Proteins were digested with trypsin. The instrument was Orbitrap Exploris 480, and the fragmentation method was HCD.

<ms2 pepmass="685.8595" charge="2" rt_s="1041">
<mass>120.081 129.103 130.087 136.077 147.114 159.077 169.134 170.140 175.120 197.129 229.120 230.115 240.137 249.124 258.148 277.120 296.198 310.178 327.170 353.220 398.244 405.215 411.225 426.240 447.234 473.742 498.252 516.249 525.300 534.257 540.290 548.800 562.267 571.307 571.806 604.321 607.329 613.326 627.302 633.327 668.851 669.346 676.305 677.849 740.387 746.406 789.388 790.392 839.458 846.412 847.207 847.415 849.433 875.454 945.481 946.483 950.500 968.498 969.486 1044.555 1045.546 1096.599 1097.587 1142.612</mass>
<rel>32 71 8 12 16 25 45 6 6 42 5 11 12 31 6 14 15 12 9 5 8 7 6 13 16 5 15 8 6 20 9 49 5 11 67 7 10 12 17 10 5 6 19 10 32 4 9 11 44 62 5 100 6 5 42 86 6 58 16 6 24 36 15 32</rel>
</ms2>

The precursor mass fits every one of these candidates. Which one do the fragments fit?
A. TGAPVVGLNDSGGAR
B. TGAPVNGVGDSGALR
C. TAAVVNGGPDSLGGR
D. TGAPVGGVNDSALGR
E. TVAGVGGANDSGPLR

Option A: TGAPVVGLNDSGGAR.

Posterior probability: 0.99
Ions assigned: b2 = 159.077; y1 = 175.120; b3 = 230.115; b4 = 327.170; a5 = 398.244; b5 = 426.240; y5 = 447.234; b6 = 525.300; y6 = 562.267; y12++ = 571.307; y7 = 676.305; y8 = 789.388; y9 = 846.412; y10 = 945.481; y11 = 1044.555